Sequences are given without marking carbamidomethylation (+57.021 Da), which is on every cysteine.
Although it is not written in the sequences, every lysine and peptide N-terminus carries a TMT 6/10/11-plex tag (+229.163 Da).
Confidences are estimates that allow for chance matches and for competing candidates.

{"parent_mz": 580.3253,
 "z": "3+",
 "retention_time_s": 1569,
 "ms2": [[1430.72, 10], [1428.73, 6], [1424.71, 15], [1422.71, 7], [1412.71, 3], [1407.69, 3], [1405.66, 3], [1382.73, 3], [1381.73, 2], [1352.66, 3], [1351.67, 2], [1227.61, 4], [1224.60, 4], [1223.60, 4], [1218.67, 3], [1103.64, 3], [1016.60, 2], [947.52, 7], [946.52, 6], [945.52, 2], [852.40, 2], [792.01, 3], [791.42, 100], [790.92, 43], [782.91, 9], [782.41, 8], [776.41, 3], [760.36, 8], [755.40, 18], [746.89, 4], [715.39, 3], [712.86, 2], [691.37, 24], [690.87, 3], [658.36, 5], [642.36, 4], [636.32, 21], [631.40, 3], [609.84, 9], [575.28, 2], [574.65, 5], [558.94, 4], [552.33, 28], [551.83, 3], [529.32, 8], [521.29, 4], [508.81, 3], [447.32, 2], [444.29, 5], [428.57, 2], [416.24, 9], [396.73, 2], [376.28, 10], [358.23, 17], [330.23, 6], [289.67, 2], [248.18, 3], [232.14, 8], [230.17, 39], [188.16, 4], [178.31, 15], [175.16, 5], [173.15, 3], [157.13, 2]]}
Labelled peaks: 230.17 (cleaved tag), 552.33 (y6++), 691.37 (y8++), 636.32 (b3), 358.23 (b1), 376.28 (y1), 609.84 (y7++), 330.23 (a1), 444.29 (y4++), 574.65 (parent-NH3+++), 521.29 (b2), 508.81 (y5++), 1218.67 (y7), 1103.64 (y6), 1382.73 (y8 isotope), 852.40 (b5), 1381.73 (y8)
Hits:
1. QYDSED(-18.01)GKK - fairly high
PTMs: dehydration on D6
Chemical formula: C68[13C]12H126N15[15N]3O24
Theoretical neutral mass: 1737.9506 Da
Intensity explained: 33%
Cleavages seen: 6 of 8
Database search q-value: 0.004
Observed mass: 1737.954 Da
Residues the ladder does not order: D6-K8

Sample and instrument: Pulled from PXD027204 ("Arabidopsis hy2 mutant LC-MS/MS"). The analysed material came from Arabidopsis thaliana. Recorded for this sample: strain: Col-4; material: seedlings; genotype: wild type; medium: half-strength Murashige and Skoog, 1% sucrose, agar; fraction: 5. Protease used: trypsin. The peptide ions were fragmented by HCD; the mass spectrometer was Orbitrap Fusion Lumos.